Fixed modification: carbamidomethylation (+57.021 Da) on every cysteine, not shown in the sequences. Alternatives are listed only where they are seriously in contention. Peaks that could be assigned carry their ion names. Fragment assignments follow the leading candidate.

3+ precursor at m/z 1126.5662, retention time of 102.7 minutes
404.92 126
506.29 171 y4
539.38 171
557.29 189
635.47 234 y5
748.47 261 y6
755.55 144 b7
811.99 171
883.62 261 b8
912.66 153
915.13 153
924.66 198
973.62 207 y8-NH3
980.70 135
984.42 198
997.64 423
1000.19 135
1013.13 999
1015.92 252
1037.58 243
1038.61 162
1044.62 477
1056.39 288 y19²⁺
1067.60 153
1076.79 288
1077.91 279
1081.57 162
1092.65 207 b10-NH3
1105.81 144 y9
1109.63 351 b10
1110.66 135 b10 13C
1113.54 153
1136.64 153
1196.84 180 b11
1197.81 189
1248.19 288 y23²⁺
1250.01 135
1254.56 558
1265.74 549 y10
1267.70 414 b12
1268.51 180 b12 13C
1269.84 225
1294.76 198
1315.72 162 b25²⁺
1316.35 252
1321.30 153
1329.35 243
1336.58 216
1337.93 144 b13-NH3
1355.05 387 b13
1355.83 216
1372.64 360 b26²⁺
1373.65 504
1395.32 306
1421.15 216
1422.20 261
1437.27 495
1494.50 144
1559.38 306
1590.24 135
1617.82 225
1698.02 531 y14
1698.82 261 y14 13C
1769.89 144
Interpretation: RLADVEAQLLSASPSAAGDFLCDELLELMSR [fairly high]
Modified residues: only the fixed ones
Chemical formula: C144H237N39O50S2
Calculated monoisotopic mass: 3376.6643 Da
Precursor error: +3.7 ppm
Share of listed intensity explained: 36%
Bonds covered: 12 of 30
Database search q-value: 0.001
Source protein: RanBP2-type domain-containing protein (Tb10.406.0230, Q389R0)
Organism: Trypanosoma brucei
Measured neutral mass: 3376.677 Da
Stretches of unproven order: R1-A7, P14-A17, G18-L21, D23-L25, L28-R31

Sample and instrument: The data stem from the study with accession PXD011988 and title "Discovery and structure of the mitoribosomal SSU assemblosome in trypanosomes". Species: Trypanosoma brucei brucei TREU927. Reduction (TCEP), alkylation (iodoacetamide), Lys-C and trypsin digestion, Sep-Pak tC18 cleanup; LC-MS/MS on LTQ Orbitrap Elite, 120,000 resolution MS1, ion trap fragmentation. The sample: strain: TREU927; material: affinity-purified mitoribosomal small subunit assembly intermediate. Digestion protease: trypsin. The measurements were made on LTQ Orbitrap Elite. Low-resolution MS/MS; allow 0.5 m/z on fragment masses.